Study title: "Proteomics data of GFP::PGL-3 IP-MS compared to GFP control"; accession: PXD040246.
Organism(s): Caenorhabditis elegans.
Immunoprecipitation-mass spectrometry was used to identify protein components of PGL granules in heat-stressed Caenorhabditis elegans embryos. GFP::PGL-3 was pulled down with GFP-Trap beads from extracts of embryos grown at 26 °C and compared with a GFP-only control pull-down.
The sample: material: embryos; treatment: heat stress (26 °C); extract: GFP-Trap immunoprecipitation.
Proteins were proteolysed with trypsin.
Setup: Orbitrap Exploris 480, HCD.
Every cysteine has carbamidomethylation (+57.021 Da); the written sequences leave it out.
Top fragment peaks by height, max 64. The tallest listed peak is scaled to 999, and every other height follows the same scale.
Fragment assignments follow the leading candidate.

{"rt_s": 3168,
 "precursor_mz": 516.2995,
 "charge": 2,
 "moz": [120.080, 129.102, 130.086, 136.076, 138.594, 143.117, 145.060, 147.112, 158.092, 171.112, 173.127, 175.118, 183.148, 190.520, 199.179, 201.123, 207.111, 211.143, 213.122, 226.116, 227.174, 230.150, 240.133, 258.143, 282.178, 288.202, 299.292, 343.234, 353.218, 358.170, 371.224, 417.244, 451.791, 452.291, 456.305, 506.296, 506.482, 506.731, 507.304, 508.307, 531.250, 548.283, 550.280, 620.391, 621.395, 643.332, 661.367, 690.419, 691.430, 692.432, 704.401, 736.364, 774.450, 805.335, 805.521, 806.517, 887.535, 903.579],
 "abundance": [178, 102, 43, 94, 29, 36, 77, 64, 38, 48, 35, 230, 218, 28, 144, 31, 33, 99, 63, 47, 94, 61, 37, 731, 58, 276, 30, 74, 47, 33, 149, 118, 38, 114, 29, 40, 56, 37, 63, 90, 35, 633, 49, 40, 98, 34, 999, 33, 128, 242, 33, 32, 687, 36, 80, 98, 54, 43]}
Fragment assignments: y1 (175.118); y2 (288.202); y3 (417.244); y4 (548.283); y5 (661.367); y6 (774.450); y7 (887.535); b2 (145.060); b3 (258.143); b4 (371.224); y1-NH3 (158.092); b3-H2O (240.133); b4-H2O (353.218); a3 (230.150); a4 (343.234); internal-GL-CO (143.117); internal-GL (171.112); internal-LL-CO (199.179); internal-LL (227.174)
Leading candidate: SGLLLMELR, almost certain
Modifications: none | Formula: C45H82N12O13S | Precursor error: -0.1 ppm | Share of listed intensity explained: 63% | Protein's organism: Caenorhabditis elegans | Precursor neutral mass: 1030.584 Da